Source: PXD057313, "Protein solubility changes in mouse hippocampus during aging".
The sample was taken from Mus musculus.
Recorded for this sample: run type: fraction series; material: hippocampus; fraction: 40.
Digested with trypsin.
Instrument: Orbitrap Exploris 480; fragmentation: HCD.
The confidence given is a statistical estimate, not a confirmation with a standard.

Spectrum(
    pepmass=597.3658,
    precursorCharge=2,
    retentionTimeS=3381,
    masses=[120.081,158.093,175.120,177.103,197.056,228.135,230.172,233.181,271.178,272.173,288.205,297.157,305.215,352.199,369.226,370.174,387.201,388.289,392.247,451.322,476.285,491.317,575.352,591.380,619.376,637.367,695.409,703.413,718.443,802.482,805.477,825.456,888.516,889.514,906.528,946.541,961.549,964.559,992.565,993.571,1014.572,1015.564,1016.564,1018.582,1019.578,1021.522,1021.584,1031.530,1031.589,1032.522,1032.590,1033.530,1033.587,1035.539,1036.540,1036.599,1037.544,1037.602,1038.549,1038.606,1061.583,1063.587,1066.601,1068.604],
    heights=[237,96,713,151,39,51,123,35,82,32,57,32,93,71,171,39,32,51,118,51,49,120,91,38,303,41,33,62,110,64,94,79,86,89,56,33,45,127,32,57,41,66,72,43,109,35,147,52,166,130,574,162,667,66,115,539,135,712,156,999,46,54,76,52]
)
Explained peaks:
mz,ion
175.120,y1 +R
288.205,y2 +L
476.285,y4 +ST
575.352,y5 +V
703.413,y6 +Q
802.482,y7 +V
392.247,b1 +[TMTpro]-S
491.317,b2 +V
619.376,b3 +Q
718.443,b4 +V
805.477,b5 +S
906.528,b6 +T
158.093,y1-NH3
271.178,y2-NH3
888.516,b6-H2O
591.380,a3
305.215,whole tag
889.514,b6-H2O M+1
Peptide candidates: {"[TMTpro]-SVQVSTLR": "very high"}
PTMs: a TMTpro tag on the N-terminus; Chemical formula: C45[13C]7H93N13[15N]2O16; Precursor mass error: +5.9 ppm; Share of listed intensity explained: 26%; Backbone bonds with an ion: 7 of 7; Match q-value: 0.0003; Protein match: Actin-related protein 2/3 complex subunit 1A (Arpc1a, Q9R0Q6); Protein's organism: Mus musculus; Observed mass: 1192.717 Da